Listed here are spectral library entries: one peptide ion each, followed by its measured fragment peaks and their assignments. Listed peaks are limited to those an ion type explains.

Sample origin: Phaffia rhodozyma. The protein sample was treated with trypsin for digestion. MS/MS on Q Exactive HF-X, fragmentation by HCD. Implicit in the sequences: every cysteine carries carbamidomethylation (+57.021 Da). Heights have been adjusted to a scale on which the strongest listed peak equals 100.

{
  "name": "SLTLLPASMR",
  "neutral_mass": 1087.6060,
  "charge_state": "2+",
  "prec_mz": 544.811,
  "mz": [158.092,173.128,175.119,201.123,281.144,284.160,302.171,397.244,415.254,510.328,561.281,674.365,787.447,888.496],
  "abundance": [4,38,18,22,6,24,13,20,7,4,100,29,15,26],
  "assignment": ["y1-NH3","a2","y1","b2","y5(2+)","b3-H2O","b3","b4-H2O","b4","b5-H2O","y5","y6","y7","y8"]
}
Probability correct: 0.99

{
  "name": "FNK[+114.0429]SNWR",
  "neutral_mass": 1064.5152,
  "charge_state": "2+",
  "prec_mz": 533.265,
  "mz": [120.081,159.092,175.119,234.124,245.092,262.118,361.198,402.709,459.732,460.234,475.241,504.257,562.273,804.411,901.431,918.447],
  "abundance": [100,71,29,6,7,12,9,16,8,9,17,9,67,35,6,16],
  "assignment": ["immonium F","immonium W","y1","a2","b2-NH3","b2","y2","y5(2+)","y6(2+)","y6(2+) isotope","y3","b3","y4","y5","y6-NH3","y6"]
}
Probability correct: 0.99

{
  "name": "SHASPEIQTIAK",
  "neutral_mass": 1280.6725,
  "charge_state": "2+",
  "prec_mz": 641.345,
  "mz": [110.071,129.102,130.086,147.113,185.092,197.103,218.150,225.098,256.129,278.124,296.135,365.157,383.167,432.281,468.245,476.231,560.340,899.518,951.444,986.552,1040.553,1057.589],
  "abundance": [8,17,6,7,5,13,11,100,17,9,39,5,19,7,6,6,7,28,6,20,5,33],
  "assignment": ["immonium H","y1-H2O","y1-NH3","y1","internal SP","a2","y2","b2","internal ASP","b3-H2O","b3","b4-H2O","b4","y4","internal PEIQ","b9(2+)","y5","y8","b9","y9","y10-NH3","y10"]
}
Probability correct: 0.99

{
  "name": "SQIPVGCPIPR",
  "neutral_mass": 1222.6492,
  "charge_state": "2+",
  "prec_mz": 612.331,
  "mz": [133.043,175.119,199.071,216.098,272.172,329.182,448.245,482.308,699.360,798.427,895.481,1008.562],
  "abundance": [4,6,8,100,6,8,19,6,17,5,93,7],
  "assignment": ["immonium C(cam)","y1","b2-NH3","b2","y2","b3","y8(2+)","y4","y6","y7","y8","y9"]
}
Probability correct: 0.99